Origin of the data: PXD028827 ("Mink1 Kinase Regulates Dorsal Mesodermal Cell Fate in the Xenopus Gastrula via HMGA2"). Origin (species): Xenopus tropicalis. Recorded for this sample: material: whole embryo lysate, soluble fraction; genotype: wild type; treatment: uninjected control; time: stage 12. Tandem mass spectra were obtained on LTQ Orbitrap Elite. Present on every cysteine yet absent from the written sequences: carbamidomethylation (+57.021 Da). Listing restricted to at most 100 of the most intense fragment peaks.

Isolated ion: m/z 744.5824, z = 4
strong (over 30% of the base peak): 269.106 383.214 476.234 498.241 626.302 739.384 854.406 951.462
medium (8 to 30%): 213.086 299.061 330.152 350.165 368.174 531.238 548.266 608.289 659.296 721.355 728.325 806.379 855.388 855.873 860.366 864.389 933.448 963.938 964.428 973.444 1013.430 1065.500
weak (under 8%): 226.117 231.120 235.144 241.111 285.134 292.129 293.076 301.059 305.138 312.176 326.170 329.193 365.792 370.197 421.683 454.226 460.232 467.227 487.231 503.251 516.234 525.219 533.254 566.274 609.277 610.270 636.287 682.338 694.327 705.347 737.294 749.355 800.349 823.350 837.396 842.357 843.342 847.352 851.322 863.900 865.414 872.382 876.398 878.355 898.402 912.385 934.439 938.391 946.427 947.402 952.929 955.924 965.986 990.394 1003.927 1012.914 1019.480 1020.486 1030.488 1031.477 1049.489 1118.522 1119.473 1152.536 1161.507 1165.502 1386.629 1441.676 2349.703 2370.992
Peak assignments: 312.176 = y2 | 383.214 = y3 | 498.241 = y4 | 626.302 = y5 | 739.384 = y6 | 370.197 = y6²⁺ | 854.406 = y7 | 951.462 = y8 | 476.234 = y8²⁺ | 1065.500 = y9 | 533.254 = y9²⁺ | 1152.536 = y10 | 269.106 = b2 | 368.174 = b3 | 531.238 = b4 | 659.296 = b5 | 330.152 = b5²⁺ | 860.366 = b7 | 973.444 = b8 | 487.231 = b8²⁺ | 1030.488 = b9 | 1161.507 = b10 | 912.385 = b15²⁺ | 955.924 = b16²⁺ | 1012.914 = b17²⁺ | 608.289 = y5-H2O | 609.277 = y5-NH3 | 305.138 = y5-NH3²⁺ | 721.355 = y6-H2O | 837.396 = y7-NH3 | 933.448 = y8-H2O | 467.227 = y8-H2O²⁺ | 964.428 = y16-H2O²⁺ | 952.929 = y17-H3PO4²⁺ | 1049.489 = y18-H2O²⁺ | 350.165 = b3-H2O | 728.325 = b6-H2O | 842.357 = b7-H2O | 843.342 = b7-NH3 | 421.683 = b7-H2O²⁺ | 1013.430 = b9-NH3 | 1386.629 = b12-H3PO4 | 806.379 = b14-H3PO4²⁺ | 947.402 = b16-NH3²⁺ | 963.938 = b17-H3PO4²⁺ | 1003.927 = b17-H2O²⁺ | 241.111 = a2 | 213.086 = int(PD) | 226.117 = int(PQ) | 231.120 = int(MV) | 292.129 = int(YQ) | 326.170 = int(PDI) | 454.226 = int(PDIQ) | 610.270 = y5-NH3+i | 934.439 = y8-H2O+i | 1031.477 = b9+i
Proposed peptide: HMVYQSNLGMRS[+79.9663]PQNSNPDIQDAHR, confident
Chemical formula: C119H188N41O43PS2; Monoisotopic mass: 2974.2964 Da; Matched intensity: 81%; Precursor neutral mass: 2974.300 Da